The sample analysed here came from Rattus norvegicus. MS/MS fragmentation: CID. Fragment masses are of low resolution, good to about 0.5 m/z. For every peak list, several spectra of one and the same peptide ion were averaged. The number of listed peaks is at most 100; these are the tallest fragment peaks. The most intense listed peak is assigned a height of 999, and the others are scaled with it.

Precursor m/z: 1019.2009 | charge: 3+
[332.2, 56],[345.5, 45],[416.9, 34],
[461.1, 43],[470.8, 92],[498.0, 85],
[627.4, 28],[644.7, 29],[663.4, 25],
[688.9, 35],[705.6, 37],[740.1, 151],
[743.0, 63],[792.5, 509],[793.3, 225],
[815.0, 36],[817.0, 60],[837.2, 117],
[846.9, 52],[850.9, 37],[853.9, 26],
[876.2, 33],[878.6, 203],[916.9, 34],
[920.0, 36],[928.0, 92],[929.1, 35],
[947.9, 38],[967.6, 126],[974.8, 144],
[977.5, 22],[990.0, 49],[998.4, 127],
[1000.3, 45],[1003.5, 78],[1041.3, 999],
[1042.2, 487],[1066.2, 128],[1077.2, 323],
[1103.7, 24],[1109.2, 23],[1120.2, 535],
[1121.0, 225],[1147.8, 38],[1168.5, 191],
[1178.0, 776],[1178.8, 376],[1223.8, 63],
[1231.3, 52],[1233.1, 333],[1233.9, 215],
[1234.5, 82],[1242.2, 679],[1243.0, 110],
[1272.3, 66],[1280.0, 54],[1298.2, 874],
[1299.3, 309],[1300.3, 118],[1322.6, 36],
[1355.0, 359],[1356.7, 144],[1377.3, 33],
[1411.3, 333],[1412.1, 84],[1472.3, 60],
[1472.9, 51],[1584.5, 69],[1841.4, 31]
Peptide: SM[+15.9949]IILQDSAPEVGDVPRPAPAATPPERPK
Confidence in the match: 0.90
Modified residues: oxidation on M2
Elemental formula: C133H219N37O43S
Calculated mass: 3054.5808 Da
Cleavages seen: 10 of 28
Residues whose order the peaks leave open: S1-M2, L5-Q6, S8-A9, P10-E11, G13-D14, P16-K29
Peaks accounted for: y(20)++ (1041.3) | y(25)++ (1298.2) | y(23)++ (1178.0) | y(22)++ (1120.2) | y(15)++ (792.5) | y(26)++ (1355.0) | y(27)++ (1411.3) | y(17)++ (878.6) | y(23)-H2O++ (1168.5) | y(18)++ (928.0) | y(14)++ (743.0) | b(14)+ (1472.9) | b(4)+ (461.1)